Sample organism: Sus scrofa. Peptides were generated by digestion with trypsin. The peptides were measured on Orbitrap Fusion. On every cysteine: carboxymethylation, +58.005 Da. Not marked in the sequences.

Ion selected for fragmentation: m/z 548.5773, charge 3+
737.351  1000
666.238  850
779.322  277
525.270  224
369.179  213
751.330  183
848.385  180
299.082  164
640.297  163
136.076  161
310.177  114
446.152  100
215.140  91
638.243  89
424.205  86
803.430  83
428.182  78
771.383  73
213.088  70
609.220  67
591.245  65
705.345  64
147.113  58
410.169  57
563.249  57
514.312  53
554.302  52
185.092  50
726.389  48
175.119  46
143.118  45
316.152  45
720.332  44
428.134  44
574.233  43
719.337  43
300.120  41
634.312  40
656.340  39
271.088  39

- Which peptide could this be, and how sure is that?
  HCFYGLQPDSQYK, 99%

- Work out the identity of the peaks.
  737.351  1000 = y6
666.238  850 = b5
779.322  277 = b6
525.270  224 = y4
369.179  213 = y6^2
751.330  183 = a6
848.385  180 = y7-17
299.082  164 = b2
640.297  163 = y5
136.076  161 = imm Y
310.177  114 = y2
446.152  100 = b3
215.140  91 = n/a
638.243  89 = a5
424.205  86 = y7-18^2
803.430  83 = n/a
428.182  78 = internal QPDS
771.383  73 = n/a
213.088  70 = internal PD
609.220  67 = b4
591.245  65 = internal PDSQY
705.345  64 = n/a
147.113  58 = y1
410.169  57 = n/a
563.249  57 = n/a
514.312  53 = n/a
554.302  52 = n/a
185.092  50 = internal PD-28
726.389  48 = n/a
175.119  46 = n/a
143.118  45 = n/a
316.152  45 = n/a
720.332  44 = n/a
428.134  44 = n/a
574.233  43 = n/a
719.337  43 = y6-18
300.120  41 = internal PDS
634.312  40 = n/a
656.340  39 = n/a
271.088  39 = a2

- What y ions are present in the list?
  y1, y2, y4, y5 and y6.